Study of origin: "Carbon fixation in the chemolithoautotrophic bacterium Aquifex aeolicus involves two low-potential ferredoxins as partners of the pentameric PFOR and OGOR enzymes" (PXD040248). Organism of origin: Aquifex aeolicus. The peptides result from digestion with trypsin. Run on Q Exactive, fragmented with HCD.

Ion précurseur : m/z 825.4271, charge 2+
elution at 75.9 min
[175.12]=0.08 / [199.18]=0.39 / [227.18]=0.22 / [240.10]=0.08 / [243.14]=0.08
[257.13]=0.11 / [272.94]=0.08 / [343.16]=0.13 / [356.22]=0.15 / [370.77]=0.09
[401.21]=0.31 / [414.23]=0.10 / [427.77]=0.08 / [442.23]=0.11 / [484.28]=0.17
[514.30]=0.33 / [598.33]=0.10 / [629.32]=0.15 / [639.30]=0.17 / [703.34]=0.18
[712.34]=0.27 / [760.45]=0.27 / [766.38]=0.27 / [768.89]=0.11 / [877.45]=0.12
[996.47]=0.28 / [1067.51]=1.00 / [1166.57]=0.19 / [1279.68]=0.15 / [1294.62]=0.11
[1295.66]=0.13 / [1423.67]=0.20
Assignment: LIEQVATEHDLPER
Confidence: near certain
Chemical formula: C71H116N20O25 | Theoretical neutral mass: 1648.8420 Da | Precursor error: -1.5 ppm | Bond coverage: 11 of 13 | From protein: Transcription termination/antitermination protein NusA (nusA, O66618) | Species: Aquifex aeolicus
Identified fragments: 175.12 = y1, 199.18 = a2, 227.18 = b2, 243.14 = internal IE, 356.22 = b3, 401.21 = y3, 484.28 = b4, 514.30 = y4, 629.32 = y5, 639.30 = y11-NH3 2+, 703.34 = y12-H2O 2+, 712.34 = y12 2+, 766.38 = y6, 768.89 = y13 2+, 996.47 = y8, 1067.51 = y9, 1166.57 = y10, 1294.62 = y11, 1423.67 = y12